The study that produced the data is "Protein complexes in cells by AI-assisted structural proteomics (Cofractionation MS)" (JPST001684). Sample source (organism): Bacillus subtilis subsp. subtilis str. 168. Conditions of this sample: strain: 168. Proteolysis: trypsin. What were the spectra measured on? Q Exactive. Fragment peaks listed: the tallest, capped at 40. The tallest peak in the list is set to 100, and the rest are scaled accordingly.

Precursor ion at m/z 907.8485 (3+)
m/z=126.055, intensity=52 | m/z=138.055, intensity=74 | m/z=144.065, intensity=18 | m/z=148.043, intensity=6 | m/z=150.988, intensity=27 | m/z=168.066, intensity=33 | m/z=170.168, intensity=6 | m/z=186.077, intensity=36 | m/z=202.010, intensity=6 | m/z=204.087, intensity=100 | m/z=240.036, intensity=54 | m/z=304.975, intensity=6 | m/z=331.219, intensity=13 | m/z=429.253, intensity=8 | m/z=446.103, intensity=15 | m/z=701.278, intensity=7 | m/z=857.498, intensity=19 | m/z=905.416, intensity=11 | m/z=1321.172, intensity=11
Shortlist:
  GYRVELGEVEAALLKHVQEAVVLAK [0.60]
Precursor neutral mass: 2720.524 Da
Peak annotations: 429.253 = y8++, 857.498 = y8+